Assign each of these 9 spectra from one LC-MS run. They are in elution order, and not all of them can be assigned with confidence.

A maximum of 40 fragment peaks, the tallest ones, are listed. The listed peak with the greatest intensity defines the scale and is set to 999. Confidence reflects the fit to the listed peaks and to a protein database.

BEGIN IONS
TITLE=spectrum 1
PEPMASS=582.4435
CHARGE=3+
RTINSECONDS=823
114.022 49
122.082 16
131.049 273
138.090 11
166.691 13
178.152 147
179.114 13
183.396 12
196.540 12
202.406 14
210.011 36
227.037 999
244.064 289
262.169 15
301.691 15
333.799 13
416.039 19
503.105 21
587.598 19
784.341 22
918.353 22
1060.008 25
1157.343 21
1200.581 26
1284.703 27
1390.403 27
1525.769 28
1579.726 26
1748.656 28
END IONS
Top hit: none found

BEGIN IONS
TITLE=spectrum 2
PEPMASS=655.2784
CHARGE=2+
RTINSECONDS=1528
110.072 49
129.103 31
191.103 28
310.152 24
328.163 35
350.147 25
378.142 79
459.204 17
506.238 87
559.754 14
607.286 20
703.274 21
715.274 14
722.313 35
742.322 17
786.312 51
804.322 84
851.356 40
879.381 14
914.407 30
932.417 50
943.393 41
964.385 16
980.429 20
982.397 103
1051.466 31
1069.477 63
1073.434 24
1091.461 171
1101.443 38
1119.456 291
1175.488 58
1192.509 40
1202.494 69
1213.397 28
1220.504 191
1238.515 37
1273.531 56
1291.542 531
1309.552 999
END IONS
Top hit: (-17.03)-QEHKTDEMHTA [confident, 99%]
Modified residues: cyclisation to pyroglutamate on the N-terminus
Residues whose order the peaks leave open: Q1-E2
Peak annotations: p (1309.552), b9 (1119.456), b10 (1220.504), a9 (1091.461), b8 (982.397), b4 (506.238), y7 (804.322), b3 (378.142), b10-H2O (1202.494), y9 (1069.477), y7-H2O (786.312), y8 (932.417), immonium H (110.072), a10 (1192.509), b7 (851.356), b9-H2O (1101.443), b6 (722.313), y3 (328.163), y9-H2O (1051.466), y8-H2O (914.407), y2 (191.103), a3 (350.147), y3-H2O (310.152), y6 (703.274), b5 (607.286), y4 (459.204), b8-H2O (964.385)

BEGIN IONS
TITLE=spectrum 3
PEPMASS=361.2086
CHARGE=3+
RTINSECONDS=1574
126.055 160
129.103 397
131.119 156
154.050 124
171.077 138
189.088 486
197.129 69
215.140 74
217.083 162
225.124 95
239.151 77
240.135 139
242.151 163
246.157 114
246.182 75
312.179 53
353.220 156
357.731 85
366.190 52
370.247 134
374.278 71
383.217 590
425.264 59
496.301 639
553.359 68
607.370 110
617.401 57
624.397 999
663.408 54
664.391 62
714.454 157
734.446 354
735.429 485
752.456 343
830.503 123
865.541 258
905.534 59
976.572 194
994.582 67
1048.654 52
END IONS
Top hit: SELQKIHRA [confident, 99%]
Modified residues: none
Residues whose order the peaks leave open: R8-A9
Peak annotations: y5 (624.397), y4 (496.301), y3 (383.217), a2 (189.088), y6-NH3 (735.429), y6 (752.456), y7 (865.541), y8-H2O (976.572), internal-LQ (242.151), b2 (217.083), y2 (246.157), y5-NH3 (607.370), y8 (994.582), y3-NH3 (366.190)
Likely interfering peptide: KLQPGSVKKV, charge 3, m/z 361.90; its peaks: y2 (246.182), b3 (370.247), y3 (374.278), y6 (617.401), y7 (714.454)

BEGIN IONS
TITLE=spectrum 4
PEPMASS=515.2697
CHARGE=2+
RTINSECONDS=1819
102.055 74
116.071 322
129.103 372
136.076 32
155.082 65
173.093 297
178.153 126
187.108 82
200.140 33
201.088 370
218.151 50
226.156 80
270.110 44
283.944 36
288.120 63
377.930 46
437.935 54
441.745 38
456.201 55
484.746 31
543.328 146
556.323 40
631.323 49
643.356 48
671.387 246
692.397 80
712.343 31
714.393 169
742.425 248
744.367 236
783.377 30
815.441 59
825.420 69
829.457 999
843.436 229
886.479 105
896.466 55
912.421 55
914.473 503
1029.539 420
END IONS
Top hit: AESAQTRVAP [confident, 99%]
Modified residues: none
Residues whose order the peaks leave open: A1-E2, T6-R7
Peak annotations: y8 (829.457), b9 (914.473), p (1029.539), b2 (201.088), y1 (116.071), a2 (173.093), y7 (742.425), y6 (671.387), b7 (744.367), b8 (843.436), y5 (543.328), a9 (886.479), y2 (187.108), immonium E (102.055), b8-H2O (825.420), b3 (288.120), a8 (815.441), b9-H2O (896.466), b3-H2O (270.110)

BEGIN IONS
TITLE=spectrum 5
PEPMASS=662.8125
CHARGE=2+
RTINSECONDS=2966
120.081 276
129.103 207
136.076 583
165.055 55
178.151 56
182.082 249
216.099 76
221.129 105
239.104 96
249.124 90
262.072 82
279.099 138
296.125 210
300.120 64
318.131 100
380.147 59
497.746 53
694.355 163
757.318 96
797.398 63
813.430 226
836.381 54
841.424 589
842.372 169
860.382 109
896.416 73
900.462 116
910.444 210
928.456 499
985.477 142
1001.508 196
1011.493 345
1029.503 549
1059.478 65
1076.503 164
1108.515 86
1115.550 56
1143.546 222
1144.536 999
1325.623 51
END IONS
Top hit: FTTRSTFSTNY [confident, 99%]
Modified residues: none
Residues whose order the peaks leave open: F1-T2, T3-T6
Peak annotations: b7 (841.424), immonium Y (136.076), b9 (1029.503), b8 (928.456), b9-H2O (1011.493), immonium F (120.081), y1 (182.082), a7 (813.430), b10 (1143.546), y2 (296.125), b8-H2O (910.444), a9 (1001.508), y9 (1076.503), b6 (694.355), y2-NH3 (279.099), a8 (900.462), a2 (221.129), b2 (249.124), internal-TN (216.099), y9-NH3 (1059.478), y3-NH3 (380.147), a10 (1115.550)

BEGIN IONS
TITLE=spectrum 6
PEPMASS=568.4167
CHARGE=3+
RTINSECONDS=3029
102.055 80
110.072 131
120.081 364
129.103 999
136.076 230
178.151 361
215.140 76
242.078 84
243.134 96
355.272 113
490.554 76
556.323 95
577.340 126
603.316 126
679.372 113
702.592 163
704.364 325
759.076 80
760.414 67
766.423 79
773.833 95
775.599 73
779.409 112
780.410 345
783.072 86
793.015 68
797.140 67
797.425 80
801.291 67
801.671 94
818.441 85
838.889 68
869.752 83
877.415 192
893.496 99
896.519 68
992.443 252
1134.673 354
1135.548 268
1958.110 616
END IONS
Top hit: unidentified

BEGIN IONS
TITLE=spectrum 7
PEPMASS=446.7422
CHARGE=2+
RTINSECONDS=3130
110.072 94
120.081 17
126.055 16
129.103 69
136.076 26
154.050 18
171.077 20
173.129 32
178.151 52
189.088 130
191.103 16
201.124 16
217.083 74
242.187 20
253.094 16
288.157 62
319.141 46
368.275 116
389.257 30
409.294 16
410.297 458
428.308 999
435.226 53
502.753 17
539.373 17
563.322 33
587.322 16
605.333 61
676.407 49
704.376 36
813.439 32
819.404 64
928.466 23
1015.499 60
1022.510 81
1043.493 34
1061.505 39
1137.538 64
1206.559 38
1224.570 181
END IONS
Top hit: SEIKFPTA [confident, 99%]
Modified residues: none
Residues whose order the peaks leave open: S1-E2, T7-A8
Peak annotations: a2 (189.088), b2 (217.083), y3 (288.157), b5 (605.333), y4 (435.226), y6 (676.407), y5 (563.322), immonium F (120.081), b5-H2O (587.322), y2 (191.103)

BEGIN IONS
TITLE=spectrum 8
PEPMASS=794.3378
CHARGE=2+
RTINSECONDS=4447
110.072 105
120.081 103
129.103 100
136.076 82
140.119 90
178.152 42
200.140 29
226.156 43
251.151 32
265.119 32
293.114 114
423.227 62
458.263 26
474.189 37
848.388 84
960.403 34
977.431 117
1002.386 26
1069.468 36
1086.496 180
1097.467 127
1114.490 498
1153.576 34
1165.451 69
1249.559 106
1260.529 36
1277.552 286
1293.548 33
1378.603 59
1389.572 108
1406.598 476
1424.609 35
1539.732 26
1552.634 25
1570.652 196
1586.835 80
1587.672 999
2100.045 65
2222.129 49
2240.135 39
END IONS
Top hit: unidentified

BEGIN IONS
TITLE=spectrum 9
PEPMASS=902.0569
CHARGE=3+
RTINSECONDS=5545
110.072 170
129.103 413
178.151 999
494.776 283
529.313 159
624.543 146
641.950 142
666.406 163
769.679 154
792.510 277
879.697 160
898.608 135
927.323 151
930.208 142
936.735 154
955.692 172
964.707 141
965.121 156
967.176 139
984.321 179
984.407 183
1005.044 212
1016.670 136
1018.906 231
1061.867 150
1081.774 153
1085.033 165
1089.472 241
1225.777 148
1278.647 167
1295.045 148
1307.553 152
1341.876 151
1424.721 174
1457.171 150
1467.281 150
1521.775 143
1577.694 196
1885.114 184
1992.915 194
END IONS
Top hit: no reliable match

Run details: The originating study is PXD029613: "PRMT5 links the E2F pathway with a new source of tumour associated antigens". Species of origin: Homo sapiens. Immunopeptidomics of HLA class I peptides from HCT116 colon cancer cells treated with the PRMT5 inhibitor T1-44 or DMSO vehicle. The aim is to find retained-intron-derived peptides presented on MHC class I after PRMT5 inhibition. Experimental condition: strain: HCT116; material: colon cancer cells. Sample preparation did not include digestion with a protease. Which instrument? Orbitrap Fusion Lumos.